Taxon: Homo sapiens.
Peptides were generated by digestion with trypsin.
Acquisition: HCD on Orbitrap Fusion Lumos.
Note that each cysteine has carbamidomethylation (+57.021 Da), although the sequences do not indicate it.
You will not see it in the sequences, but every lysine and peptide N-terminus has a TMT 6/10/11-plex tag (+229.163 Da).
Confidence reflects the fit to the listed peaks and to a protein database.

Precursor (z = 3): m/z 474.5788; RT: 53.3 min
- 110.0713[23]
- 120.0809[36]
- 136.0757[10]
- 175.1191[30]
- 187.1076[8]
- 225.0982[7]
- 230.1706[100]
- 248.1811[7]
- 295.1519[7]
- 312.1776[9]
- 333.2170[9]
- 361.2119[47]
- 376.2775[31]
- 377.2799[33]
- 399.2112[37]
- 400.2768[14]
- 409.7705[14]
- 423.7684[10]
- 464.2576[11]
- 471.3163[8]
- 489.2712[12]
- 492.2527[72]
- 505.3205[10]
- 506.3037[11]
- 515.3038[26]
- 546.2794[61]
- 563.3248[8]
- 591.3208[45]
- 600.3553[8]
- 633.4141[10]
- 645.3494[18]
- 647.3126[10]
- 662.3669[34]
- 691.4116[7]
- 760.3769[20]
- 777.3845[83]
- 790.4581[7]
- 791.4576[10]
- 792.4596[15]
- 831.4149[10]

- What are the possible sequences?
  MMVADVFSHR (confident)

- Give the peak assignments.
  - 110.07: imm(H)
- 120.08: imm(F)
- 175.12: y1
- 225.10: SH internal
- 230.17: intact tag
- 295.15: y2-NH3
- 312.18: y2
- 333.22: a1
- 361.21: b1
- 399.21: y3
- 464.26: a2
- 492.25: b2
- 546.28: y4
- 563.32: a3
- 591.32: b3
- 645.35: y5
- 760.38: y6
- 777.38: b5
- 831.41: y7